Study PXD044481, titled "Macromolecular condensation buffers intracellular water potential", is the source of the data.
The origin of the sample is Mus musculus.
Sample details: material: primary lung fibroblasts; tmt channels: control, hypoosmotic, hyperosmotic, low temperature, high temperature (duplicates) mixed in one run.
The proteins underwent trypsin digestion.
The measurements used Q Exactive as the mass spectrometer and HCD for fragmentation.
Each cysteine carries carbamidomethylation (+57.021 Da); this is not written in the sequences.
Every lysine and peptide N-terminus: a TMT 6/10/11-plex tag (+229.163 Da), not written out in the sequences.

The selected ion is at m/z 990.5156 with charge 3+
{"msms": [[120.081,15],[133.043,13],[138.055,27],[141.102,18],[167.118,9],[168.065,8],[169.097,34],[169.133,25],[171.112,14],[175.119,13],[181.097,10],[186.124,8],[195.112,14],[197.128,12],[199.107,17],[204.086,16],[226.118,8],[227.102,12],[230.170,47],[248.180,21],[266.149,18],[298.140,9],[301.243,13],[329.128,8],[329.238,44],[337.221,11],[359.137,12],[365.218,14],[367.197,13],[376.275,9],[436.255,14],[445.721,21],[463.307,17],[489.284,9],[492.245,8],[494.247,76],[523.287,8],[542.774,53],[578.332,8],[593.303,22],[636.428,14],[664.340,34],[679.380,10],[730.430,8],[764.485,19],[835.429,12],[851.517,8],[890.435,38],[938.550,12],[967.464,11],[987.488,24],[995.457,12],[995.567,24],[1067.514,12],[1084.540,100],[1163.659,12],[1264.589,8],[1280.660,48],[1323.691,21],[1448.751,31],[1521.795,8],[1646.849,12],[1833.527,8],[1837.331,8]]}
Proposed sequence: VPPLQSSGPACPTPAPVPPPEAPSSFR
Estimated confidence: almost certain, 99%
Mods: only the fixed ones
Formula: C131[13C]4H210N33[15N]O39S
Precursor error: -2.4 ppm
Share of listed intensity explained: 83%
Bonds covered: 16 of 26
Protein's organism: Mus musculus
Precursor neutral mass: 2968.525 Da
Order not fixed by the main ion series: P2-L4, P9-A10, P12-T13, P14-A15, P16-V17, P20-E21, P23-F26
Annotated peaks: 120.08 = imm. F | 133.04 = imm. C(cam) | 141.10 = internal PA-CO | 167.12 = internal PP-CO | 169.10 = internal PA | 169.13 = internal PV-CO | 171.11 = internal PT-CO | 175.12 = y1 | 181.10 = internal PT-H2O | 195.11 = internal PP | 197.13 = internal PV | 199.11 = internal PT | 226.12 = internal GPA | 227.10 = internal PE | 230.17 = tag ion | 266.15 = internal PAP | 298.14 = internal PEA | 301.24 = a1 | 329.13 = internal PAC | 329.24 = b1 | 359.14 = internal CPT | 365.22 = internal PAPV | 367.20 = internal PTPA | 436.26 = internal PPLQ | 445.72 = y8++ | 492.25 = internal PPPEA | 494.25 = y9++ | 523.29 = internal PPLQS | 542.77 = y10++ | 593.30 = y5 | 636.43 = b4 | 664.34 = y6 | 764.49 = b5 | 851.52 = b6 | 890.44 = y8 | 938.55 = b7 | 987.49 = y9 | 995.57 = b8 | 1067.51 = y10-NH3 | 1084.54 = y10 | 1163.66 = b10 | 1280.66 = y12 | 1323.69 = b11 | 1448.75 = y14 | 1521.80 = b13 | 1646.85 = y16